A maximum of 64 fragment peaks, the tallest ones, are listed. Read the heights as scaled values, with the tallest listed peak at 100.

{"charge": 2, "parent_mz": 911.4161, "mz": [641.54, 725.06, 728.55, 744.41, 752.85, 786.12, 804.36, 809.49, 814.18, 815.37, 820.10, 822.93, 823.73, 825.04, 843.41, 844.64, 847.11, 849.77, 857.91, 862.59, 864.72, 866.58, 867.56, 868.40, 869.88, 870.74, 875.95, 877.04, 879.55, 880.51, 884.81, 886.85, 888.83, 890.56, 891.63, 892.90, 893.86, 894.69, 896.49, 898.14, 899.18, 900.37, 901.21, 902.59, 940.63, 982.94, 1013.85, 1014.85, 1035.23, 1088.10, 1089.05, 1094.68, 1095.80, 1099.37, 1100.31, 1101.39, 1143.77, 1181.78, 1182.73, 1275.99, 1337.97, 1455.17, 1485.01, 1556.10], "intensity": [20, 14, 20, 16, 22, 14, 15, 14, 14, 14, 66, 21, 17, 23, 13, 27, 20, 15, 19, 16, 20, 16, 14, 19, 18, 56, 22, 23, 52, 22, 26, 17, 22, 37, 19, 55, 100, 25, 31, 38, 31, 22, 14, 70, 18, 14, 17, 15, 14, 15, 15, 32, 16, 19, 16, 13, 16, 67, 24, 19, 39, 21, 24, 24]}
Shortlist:
1. EHAFGVSWVM(ox)SGDEVR, probability 90%
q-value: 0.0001
Matched peaks:
b6: 641.54
b7: 728.55
y7: 809.49
precursor-H2O++: 902.59
b9: 1013.85
y9: 1094.68
y9 isotope: 1095.80
y10: 1181.78
y10 isotope: 1182.73
y12: 1337.97
y13: 1485.01
y14: 1556.10

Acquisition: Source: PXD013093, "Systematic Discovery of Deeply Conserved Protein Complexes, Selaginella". The sample was taken from Selaginella moellendorffii. Protease for the digest: trypsin. Instrument for these spectra: Orbitrap Fusion Lumos. Fragments were measured at unit resolution, so match them within 0.5 m/z.